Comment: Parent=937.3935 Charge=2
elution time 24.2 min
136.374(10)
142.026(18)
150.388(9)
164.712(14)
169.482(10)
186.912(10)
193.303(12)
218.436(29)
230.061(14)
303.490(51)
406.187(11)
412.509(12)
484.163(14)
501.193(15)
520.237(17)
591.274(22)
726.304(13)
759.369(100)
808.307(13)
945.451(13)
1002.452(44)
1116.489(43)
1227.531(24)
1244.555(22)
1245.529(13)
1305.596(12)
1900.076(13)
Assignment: DEANAEQNGGEPAANSGDK [90%]
PTMs: none
Elemental formula: C72H112N24O35
Calculated monoisotopic mass: 1872.7722 Da
Precursor error: +0.1 ppm
Matched intensity: 54%
Bonds covered: 8 of 18
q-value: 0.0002
Source protein: Hsc70Cb, isoform G (Hsp110, M9MSL3)
Taxon: Drosophila melanogaster
Peak annotations: 406.187 is y4; 484.163 is b5-NH3; 501.193 is b5; 520.237 is y5; 591.274 is y6; 759.369 is y8; 1002.452 is y11; 1116.489 is y12; 1227.531 is y13-NH3; 1244.555 is y13

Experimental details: organism=Drosophila melanogaster. Digestion: trypsin. MS/MS on Q Exactive HF, fragmentation by HCD.